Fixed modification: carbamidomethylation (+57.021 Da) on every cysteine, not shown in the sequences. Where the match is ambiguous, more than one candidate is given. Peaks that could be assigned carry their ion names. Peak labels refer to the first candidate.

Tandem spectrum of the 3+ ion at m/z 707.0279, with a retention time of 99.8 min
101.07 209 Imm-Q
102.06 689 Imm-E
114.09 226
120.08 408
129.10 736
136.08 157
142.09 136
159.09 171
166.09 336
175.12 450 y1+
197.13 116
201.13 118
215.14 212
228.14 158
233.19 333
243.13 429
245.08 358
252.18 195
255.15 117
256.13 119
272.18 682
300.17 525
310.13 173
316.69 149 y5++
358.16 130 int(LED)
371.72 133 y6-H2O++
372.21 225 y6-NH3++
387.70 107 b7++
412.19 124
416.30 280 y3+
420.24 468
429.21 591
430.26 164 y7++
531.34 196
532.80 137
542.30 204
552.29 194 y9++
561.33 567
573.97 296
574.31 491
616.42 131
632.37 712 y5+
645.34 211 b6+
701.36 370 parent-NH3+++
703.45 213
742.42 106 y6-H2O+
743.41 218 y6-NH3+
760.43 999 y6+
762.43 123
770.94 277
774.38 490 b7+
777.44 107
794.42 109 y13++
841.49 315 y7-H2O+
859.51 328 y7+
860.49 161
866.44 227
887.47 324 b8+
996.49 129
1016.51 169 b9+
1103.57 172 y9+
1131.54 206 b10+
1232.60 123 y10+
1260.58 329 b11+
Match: KGMSQLELEDEVQTDLKR
Confidence: 99%
Modified residues: none
Chemical formula: C88H151N25O33S
Error: -0.4 ppm
Share of listed intensity explained: 44%
Backbone bonds with an ion: 11 of 17
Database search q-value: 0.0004
Order not shown by the fragments: K1-Q5, T14-D15, L16-K17

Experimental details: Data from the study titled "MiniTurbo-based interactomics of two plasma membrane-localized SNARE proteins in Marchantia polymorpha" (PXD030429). Biological source: Marchantia polymorpha. Digestion: trypsin. For these measurements the instrument was Q Exactive and fragmentation was done by HCD.